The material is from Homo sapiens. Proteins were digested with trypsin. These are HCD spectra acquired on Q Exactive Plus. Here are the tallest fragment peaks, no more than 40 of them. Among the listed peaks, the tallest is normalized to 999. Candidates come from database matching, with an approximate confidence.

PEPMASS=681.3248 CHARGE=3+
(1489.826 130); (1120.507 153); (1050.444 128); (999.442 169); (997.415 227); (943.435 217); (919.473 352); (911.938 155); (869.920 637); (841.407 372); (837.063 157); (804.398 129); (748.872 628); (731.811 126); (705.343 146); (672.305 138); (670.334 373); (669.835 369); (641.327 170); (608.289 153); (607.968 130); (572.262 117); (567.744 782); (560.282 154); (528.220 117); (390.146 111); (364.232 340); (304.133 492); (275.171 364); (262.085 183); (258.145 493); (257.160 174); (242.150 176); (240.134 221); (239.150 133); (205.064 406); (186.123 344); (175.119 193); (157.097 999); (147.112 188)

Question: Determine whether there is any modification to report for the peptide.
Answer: Yes. Modification entry: oxidation on M3.

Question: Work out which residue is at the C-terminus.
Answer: The residue is lysine (K).

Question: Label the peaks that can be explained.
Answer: 147.112: y1+ +K, 275.171: y2+ +Q, 919.473: y8+, 641.327: y11++ +PQH, 669.835: y12++ +G, 748.872: y14++ +SA, 841.407: y16++ +GQ, 869.920: y17++ +G, 943.435: y18++ +M(ox), 157.097: b2+ +GV, 304.133: b3+ +M(ox), 257.160: y2-H2O+, 258.145: y2-NH3+, 240.134: b3-CH4SO+, 528.220: b6-H2O+, 205.064: int M(ox)G, 242.150: int IQ, 262.085: int M(ox)GG, 390.146: int M(ox)GGQ, 670.334: y12++ isotope

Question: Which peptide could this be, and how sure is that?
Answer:
1. GVM(ox)GGQSAGPQHTEAETIQK, 0.99

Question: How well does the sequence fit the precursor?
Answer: The error is -0.4 ppm, given a calculated m/z of 681.3251.

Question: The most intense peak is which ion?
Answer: For m/z 157.097, the assignment is b2+: the first 2 residues (GV), charge 1+.

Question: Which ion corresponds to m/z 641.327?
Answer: m/z 641.327 = y11++; the last 11 residues (PQHTEAETIQK), charge 2+.

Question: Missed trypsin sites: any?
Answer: No missed sites.